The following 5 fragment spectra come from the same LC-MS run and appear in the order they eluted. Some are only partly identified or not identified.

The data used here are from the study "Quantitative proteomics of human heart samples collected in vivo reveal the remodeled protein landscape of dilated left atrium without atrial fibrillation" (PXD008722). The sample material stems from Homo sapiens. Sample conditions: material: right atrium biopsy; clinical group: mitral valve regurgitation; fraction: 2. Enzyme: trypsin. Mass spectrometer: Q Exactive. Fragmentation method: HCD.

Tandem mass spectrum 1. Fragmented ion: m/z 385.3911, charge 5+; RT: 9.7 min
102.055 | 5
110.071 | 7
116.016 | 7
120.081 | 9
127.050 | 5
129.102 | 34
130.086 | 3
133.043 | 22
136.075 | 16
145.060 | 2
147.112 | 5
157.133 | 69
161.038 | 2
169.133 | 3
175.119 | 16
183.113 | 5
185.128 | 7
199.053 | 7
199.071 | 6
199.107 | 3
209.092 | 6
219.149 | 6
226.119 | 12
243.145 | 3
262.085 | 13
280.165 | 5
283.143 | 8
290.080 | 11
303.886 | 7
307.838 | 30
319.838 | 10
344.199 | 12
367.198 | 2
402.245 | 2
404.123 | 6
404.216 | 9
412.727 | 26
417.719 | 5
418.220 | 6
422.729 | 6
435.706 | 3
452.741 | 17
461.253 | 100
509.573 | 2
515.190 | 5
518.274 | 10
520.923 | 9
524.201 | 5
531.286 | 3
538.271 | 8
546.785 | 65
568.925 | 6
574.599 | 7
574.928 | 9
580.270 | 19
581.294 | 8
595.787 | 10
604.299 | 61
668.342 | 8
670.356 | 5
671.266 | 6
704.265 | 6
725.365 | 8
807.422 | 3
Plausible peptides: {"AIC[Carbamidomethyl]ENKN[Deamidated]GNPHRENLR": "99%"}
Annotated peaks:
102.055 | 5 <imm E>
110.071 | 7 <imm H>
116.016 | 7 <n/a>
120.081 | 9 <n/a>
127.050 | 5 <n/a>
129.102 | 34 <n/a>
130.086 | 3 <n/a>
133.043 | 22 <imm C(cam)>
136.075 | 16 <n/a>
145.060 | 2 <n/a>
147.112 | 5 <n/a>
157.133 | 69 <a2>
161.038 | 2 <n/a>
169.133 | 3 <n/a>
175.119 | 16 <y1>
183.113 | 5 <n/a>
185.128 | 7 <b2>
199.053 | 7 <n/a>
199.071 | 6 <n/a>
199.107 | 3 <n/a>
209.092 | 6 <n/a>
219.149 | 6 <n/a>
226.119 | 12 <n/a>
243.145 | 3 <int(NK)>
262.085 | 13 <int(C[Carbamidomethyl]E-CO)>
280.165 | 5 <n/a>
283.143 | 8 <n/a>
290.080 | 11 <int(C[Carbamidomethyl]E)>
303.886 | 7 <n/a>
307.838 | 30 <y7+++>
319.838 | 10 <n/a>
344.199 | 12 <y5++>
367.198 | 2 <n/a>
402.245 | 2 <y3>
404.123 | 6 <int(C[Carbamidomethyl]EN)>
404.216 | 9 <y6-NH3++>
412.727 | 26 <y6++>
417.719 | 5 <n/a>
418.220 | 6 <n/a>
422.729 | 6 <n/a>
435.706 | 3 <n/a>
452.741 | 17 <y7-NH3++>
461.253 | 100 <y7++>
509.573 | 2 <n/a>
515.190 | 5 <n/a>
518.274 | 10 <y8++>
520.923 | 9 <n/a>
524.201 | 5 <n/a>
531.286 | 3 <y4>
538.271 | 8 <y9-NH3++>
546.785 | 65 <y9++>
568.925 | 6 <n/a>
574.599 | 7 <n/a>
574.928 | 9 <n/a>
580.270 | 19 <y14+++>
581.294 | 8 <n/a>
595.787 | 10 <y10-NH3++>
604.299 | 61 <y10++>
668.342 | 8 <y11++>
670.356 | 5 <y5-NH3>
671.266 | 6 <n/a>
704.265 | 6 <n/a>
725.365 | 8 <y12++>
807.422 | 3 <y6-NH3>

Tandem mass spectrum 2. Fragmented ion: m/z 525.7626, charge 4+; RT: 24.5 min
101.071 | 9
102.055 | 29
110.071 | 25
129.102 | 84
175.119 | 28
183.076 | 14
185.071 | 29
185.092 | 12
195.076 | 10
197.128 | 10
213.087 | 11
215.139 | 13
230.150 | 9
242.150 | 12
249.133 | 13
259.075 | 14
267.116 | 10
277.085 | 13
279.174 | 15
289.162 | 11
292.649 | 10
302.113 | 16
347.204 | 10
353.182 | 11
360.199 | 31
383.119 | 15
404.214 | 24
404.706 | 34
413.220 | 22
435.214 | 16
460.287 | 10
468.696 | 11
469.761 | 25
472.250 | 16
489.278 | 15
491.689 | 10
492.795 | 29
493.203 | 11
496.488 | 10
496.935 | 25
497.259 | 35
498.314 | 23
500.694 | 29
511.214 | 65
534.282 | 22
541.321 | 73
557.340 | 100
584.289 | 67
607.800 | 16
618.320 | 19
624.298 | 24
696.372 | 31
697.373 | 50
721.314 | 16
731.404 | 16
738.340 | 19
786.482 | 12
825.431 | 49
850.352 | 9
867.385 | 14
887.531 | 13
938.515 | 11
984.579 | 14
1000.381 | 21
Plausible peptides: {"KMEGDLN[Deamidated]EIEIQLSHANR isolated at M+2": "90%"}
Annotated peaks:
101.071 | 9 <imm Q>
102.055 | 29 <imm E>
110.071 | 25 <imm H>
129.102 | 84 <n/a>
175.119 | 28 <y1>
183.076 | 14 <n/a>
185.071 | 29 <n/a>
185.092 | 12 <n/a>
195.076 | 10 <n/a>
197.128 | 10 <n/a>
213.087 | 11 <n/a>
215.139 | 13 <n/a>
230.150 | 9 <n/a>
242.150 | 12 <n/a>
249.133 | 13 <y4++>
259.075 | 14 <n/a>
267.116 | 10 <n/a>
277.085 | 13 <n/a>
279.174 | 15 <n/a>
289.162 | 11 <y2>
292.649 | 10 <y5++>
302.113 | 16 <n/a>
347.204 | 10 <n/a>
353.182 | 11 <n/a>
360.199 | 31 <y3>
383.119 | 15 <n/a>
404.214 | 24 <y7-H2O++>
404.706 | 34 <y7-NH3++>
413.220 | 22 <y7++>
435.214 | 16 <n/a>
460.287 | 10 <n/a>
468.696 | 11 <n/a>
469.761 | 25 <y8++>
472.250 | 16 <n/a>
489.278 | 15 <n/a>
491.689 | 10 <n/a>
492.795 | 29 <n/a>
493.203 | 11 <n/a>
496.488 | 10 <n/a>
496.935 | 25 <n/a>
497.259 | 35 <y4>
498.314 | 23 <n/a>
500.694 | 29 <n/a>
511.214 | 65 <n/a>
534.282 | 22 <y9++>
541.321 | 73 <n/a>
557.340 | 100 <n/a>
584.289 | 67 <y5>
607.800 | 16 <n/a>
618.320 | 19 <n/a>
624.298 | 24 <n/a>
696.372 | 31 <n/a>
697.373 | 50 <y6>
721.314 | 16 <n/a>
731.404 | 16 <n/a>
738.340 | 19 <n/a>
786.482 | 12 <n/a>
825.431 | 49 <y7>
850.352 | 9 <n/a>
867.385 | 14 <n/a>
887.531 | 13 <n/a>
938.515 | 11 <y8>
984.579 | 14 <n/a>
1000.381 | 21 <n/a>

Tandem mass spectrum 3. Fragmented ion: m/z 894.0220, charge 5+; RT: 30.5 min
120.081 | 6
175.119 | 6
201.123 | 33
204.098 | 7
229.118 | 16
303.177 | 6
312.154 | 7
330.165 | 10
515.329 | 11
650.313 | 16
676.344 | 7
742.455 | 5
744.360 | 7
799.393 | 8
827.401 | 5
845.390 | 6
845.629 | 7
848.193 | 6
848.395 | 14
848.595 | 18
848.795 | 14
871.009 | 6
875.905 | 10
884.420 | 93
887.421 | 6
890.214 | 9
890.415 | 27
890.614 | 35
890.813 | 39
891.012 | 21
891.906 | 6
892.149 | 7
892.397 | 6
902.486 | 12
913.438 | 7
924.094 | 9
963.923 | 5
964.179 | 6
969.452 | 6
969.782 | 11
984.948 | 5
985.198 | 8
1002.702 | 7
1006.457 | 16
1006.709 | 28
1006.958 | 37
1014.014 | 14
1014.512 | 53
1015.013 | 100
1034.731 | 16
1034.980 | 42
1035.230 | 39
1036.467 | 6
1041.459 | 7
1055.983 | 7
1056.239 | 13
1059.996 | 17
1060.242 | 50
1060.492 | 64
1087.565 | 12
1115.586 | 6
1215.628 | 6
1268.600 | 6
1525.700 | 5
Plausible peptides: {"DLTLSTRPEEGC[Carbamidomethyl]SLHEEDTQRHETYHQQGQC[Carbamidomethyl]QVLVQR isolated at M+1": "90%"}
Annotated peaks:
120.081 | 6 <n/a>
175.119 | 6 <y1>
201.123 | 33 <a2>
204.098 | 7 <n/a>
229.118 | 16 <b2>
303.177 | 6 <y2>
312.154 | 7 <b3-H2O>
330.165 | 10 <b3>
515.329 | 11 <y4>
650.313 | 16 <n/a>
676.344 | 7 <n/a>
742.455 | 5 <y6>
744.360 | 7 <n/a>
799.393 | 8 <y19+++>
827.401 | 5 <n/a>
845.390 | 6 <n/a>
845.629 | 7 <n/a>
848.193 | 6 <y35^5>
848.395 | 14 <y35^5 iso1>
848.595 | 18 <y35^5 iso2>
848.795 | 14 <y35^5 iso3>
871.009 | 6 <n/a>
875.905 | 10 <n/a>
884.420 | 93 <n/a>
887.421 | 6 <n/a>
890.214 | 9 <precursor-H2O^5>
890.415 | 27 <precursor-NH3^5>
890.614 | 35 <precursor-NH3^5 iso1>
890.813 | 39 <precursor-NH3^5 iso2>
891.012 | 21 <precursor-NH3^5 iso3>
891.906 | 6 <n/a>
892.149 | 7 <n/a>
892.397 | 6 <n/a>
902.486 | 12 <y7>
913.438 | 7 <n/a>
924.094 | 9 <n/a>
963.923 | 5 <n/a>
964.179 | 6 <n/a>
969.452 | 6 <y23+++>
969.782 | 11 <y23+++ iso1>
984.948 | 5 <n/a>
985.198 | 8 <n/a>
1002.702 | 7 <n/a>
1006.457 | 16 <n/a>
1006.709 | 28 <n/a>
1006.958 | 37 <n/a>
1014.014 | 14 <n/a>
1014.512 | 53 <n/a>
1015.013 | 100 <n/a>
1034.731 | 16 <n/a>
1034.980 | 42 <n/a>
1035.230 | 39 <n/a>
1036.467 | 6 <n/a>
1041.459 | 7 <b26+++>
1055.983 | 7 <n/a>
1056.239 | 13 <n/a>
1059.996 | 17 <n/a>
1060.242 | 50 <n/a>
1060.492 | 64 <n/a>
1087.565 | 12 <y9>
1115.586 | 6 <n/a>
1215.628 | 6 <y10>
1268.600 | 6 <n/a>
1525.700 | 5 <n/a>

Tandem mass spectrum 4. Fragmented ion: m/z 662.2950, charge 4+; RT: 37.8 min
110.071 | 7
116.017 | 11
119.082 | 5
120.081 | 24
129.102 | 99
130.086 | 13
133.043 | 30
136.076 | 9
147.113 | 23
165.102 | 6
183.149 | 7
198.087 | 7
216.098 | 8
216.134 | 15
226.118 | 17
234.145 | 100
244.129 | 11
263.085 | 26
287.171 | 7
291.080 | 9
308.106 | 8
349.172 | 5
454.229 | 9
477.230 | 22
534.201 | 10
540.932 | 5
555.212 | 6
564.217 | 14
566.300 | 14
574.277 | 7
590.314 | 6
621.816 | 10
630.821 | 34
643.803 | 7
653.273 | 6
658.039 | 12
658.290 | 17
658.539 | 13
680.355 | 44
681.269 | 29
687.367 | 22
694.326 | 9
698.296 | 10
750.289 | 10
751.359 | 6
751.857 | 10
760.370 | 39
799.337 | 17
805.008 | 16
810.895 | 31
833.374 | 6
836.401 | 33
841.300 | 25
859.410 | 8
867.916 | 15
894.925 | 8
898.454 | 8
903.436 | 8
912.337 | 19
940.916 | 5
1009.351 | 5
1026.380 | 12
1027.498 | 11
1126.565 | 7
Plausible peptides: {"C[Pyro-carbamidomethyl]FDKFC[Carbamidomethyl]ANTC[Carbamidomethyl]VEC[Carbamidomethyl]RKPIGADSK": "75%"}
Annotated peaks:
110.071 | 7 <n/a>
116.017 | 11 <a1>
119.082 | 5 <n/a>
120.081 | 24 <imm F>
129.102 | 99 <y1-H2O>
130.086 | 13 <y1-NH3>
133.043 | 30 <imm C(cam)>
136.076 | 9 <n/a>
147.113 | 23 <y1>
165.102 | 6 <n/a>
183.149 | 7 <n/a>
198.087 | 7 <int(NT-H2O)>
216.098 | 8 <int(NT)>
216.134 | 15 <y2-H2O>
226.118 | 17 <n/a>
234.145 | 100 <y2>
244.129 | 11 <int(DK)>
263.085 | 26 <a2>
287.171 | 7 <n/a>
291.080 | 9 <b2>
308.106 | 8 <int(FC[Carbamidomethyl])>
349.172 | 5 <y3>
454.229 | 9 <int(PIGAD)>
477.230 | 22 <y5>
534.201 | 10 <b4>
540.932 | 5 <y14+++>
555.212 | 6 <b9-H2O++>
564.217 | 14 <b9++>
566.300 | 14 <y10++>
574.277 | 7 <int(EC[Carbamidomethyl]RK)>
590.314 | 6 <y6>
621.816 | 10 <y11-H2O++>
630.821 | 34 <y11++>
643.803 | 7 <n/a>
653.273 | 6 <a5>
658.039 | 12 <precursor-NH3++++>
658.290 | 17 <precursor-NH3++++ iso1>
658.539 | 13 <precursor-NH3++++ iso2>
680.355 | 44 <y12++>
681.269 | 29 <b5>
687.367 | 22 <y7>
694.326 | 9 <n/a>
698.296 | 10 <n/a>
750.289 | 10 <n/a>
751.359 | 6 <y13-H2O++>
751.857 | 10 <y13-NH3++>
760.370 | 39 <y13++>
799.337 | 17 <n/a>
805.008 | 16 <b20+++>
810.895 | 31 <y14++>
833.374 | 6 <n/a>
836.401 | 33 <n/a>
841.300 | 25 <b6>
859.410 | 8 <y15-NH3++>
867.916 | 15 <y15++>
894.925 | 8 <y16-NH3++>
898.454 | 8 <n/a>
903.436 | 8 <y16++>
912.337 | 19 <b7>
940.916 | 5 <n/a>
1009.351 | 5 <b8-NH3>
1026.380 | 12 <b8>
1027.498 | 11 <n/a>
1126.565 | 7 <n/a>

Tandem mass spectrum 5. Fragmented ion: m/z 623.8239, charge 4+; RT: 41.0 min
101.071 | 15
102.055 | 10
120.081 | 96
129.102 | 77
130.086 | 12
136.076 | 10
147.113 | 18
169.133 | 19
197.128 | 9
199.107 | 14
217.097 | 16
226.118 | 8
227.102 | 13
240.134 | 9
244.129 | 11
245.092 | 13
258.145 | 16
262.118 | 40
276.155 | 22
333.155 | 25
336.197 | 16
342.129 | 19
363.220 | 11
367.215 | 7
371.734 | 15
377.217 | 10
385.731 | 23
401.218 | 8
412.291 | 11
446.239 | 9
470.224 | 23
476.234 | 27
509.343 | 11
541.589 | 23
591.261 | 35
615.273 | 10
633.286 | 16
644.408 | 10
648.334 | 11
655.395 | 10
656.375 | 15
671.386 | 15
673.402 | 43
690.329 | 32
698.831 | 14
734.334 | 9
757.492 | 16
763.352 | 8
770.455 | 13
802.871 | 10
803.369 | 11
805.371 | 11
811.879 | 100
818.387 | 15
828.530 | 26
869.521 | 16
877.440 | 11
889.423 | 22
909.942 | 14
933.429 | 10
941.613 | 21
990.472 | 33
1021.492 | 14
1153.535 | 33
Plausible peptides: {"FNALKVPVPEDKYTAQVDAEEK isolated at M+1": "99%"}
Annotated peaks:
101.071 | 15 <imm Q>
102.055 | 10 <imm E>
120.081 | 96 <imm F>
129.102 | 77 <y1-H2O>
130.086 | 12 <y1-NH3>
136.076 | 10 <imm Y>
147.113 | 18 <y1>
169.133 | 19 <int(VP-CO)>
197.128 | 9 <int(VP)>
199.107 | 14 <int(PE-CO)>
217.097 | 16 <n/a>
226.118 | 8 <n/a>
227.102 | 13 <int(PE)>
240.134 | 9 <n/a>
244.129 | 11 <int(DK)>
245.092 | 13 <b2-NH3>
258.145 | 16 <y2-H2O>
262.118 | 40 <b2>
276.155 | 22 <y2>
333.155 | 25 <b3>
336.197 | 16 <n/a>
342.129 | 19 <int(PED)>
363.220 | 11 <n/a>
367.215 | 7 <n/a>
371.734 | 15 <n/a>
377.217 | 10 <b7-NH3++>
385.731 | 23 <b7++>
401.218 | 8 <n/a>
412.291 | 11 <int(ALKV)>
446.239 | 9 <b4>
470.224 | 23 <int(PEDK)>
476.234 | 27 <y4>
509.343 | 11 <n/a>
541.589 | 23 <y14+++>
591.261 | 35 <y5>
615.273 | 10 <n/a>
633.286 | 16 <int(PEDKY)>
644.408 | 10 <n/a>
648.334 | 11 <n/a>
655.395 | 10 <b6-H2O>
656.375 | 15 <b6-NH3>
671.386 | 15 <n/a>
673.402 | 43 <b6>
690.329 | 32 <y6>
698.831 | 14 <y12++>
734.334 | 9 <int(PEDKYT)>
757.492 | 16 <n/a>
763.352 | 8 <y13++>
770.455 | 13 <b7>
802.871 | 10 <y14-H2O++>
803.369 | 11 <y14-NH3++>
805.371 | 11 <n/a>
811.879 | 100 <y14++>
818.387 | 15 <y7>
828.530 | 26 <n/a>
869.521 | 16 <b8>
877.440 | 11 <n/a>
889.423 | 22 <y8>
909.942 | 14 <y16++>
933.429 | 10 <n/a>
941.613 | 21 <n/a>
990.472 | 33 <y9>
1021.492 | 14 <n/a>
1153.535 | 33 <y10>